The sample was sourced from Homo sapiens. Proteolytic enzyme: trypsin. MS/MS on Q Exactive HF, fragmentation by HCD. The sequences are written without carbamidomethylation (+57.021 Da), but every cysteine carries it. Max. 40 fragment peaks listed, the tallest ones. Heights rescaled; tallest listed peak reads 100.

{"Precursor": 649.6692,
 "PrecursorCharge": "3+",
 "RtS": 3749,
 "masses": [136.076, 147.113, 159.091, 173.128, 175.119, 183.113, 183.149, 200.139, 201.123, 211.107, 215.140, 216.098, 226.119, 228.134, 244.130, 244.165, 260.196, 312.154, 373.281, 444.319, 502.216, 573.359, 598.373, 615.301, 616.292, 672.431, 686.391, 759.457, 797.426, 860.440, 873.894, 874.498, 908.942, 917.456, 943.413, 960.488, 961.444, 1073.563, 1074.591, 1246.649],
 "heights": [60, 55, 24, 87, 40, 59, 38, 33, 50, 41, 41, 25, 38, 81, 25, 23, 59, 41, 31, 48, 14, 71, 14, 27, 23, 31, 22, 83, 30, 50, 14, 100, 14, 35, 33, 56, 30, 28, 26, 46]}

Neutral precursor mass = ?
Computed: 1945.986 Da. Method: (m/z − 1.00728) × 3.

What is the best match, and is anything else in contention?
LNTEDKGDSLDSVEALIK - 0.99

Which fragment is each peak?
y1: 147.113
SL-CO internal: 173.128
SL-H2O internal: 183.113
a2: 200.139
SL internal: 201.123
b2-NH3: 211.107
NT internal: 216.098
b2: 228.134
DK internal: 244.130
y2: 260.196
b3-NH3: 312.154
y3: 373.281
y4: 444.319
y5: 573.359
y6: 672.431
y7: 759.457
y16 2+: 860.440
y8: 874.498
y17-NH3 2+: 908.942
y17 2+: 917.456
b9-NH3: 943.413
y10: 1074.591
y12: 1246.649

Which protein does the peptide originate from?
Spectrin alpha chain, non-erythrocytic 1 (SPTAN1, Q13813), residues 1468 to 1485.

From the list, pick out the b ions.
b2.

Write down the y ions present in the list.
y1, y2, y3, y4, y5, y6, y7, y8, y10, y12, y16 and y17.

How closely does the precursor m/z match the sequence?
The error is +0.7 ppm, given a calculated m/z of 649.6687.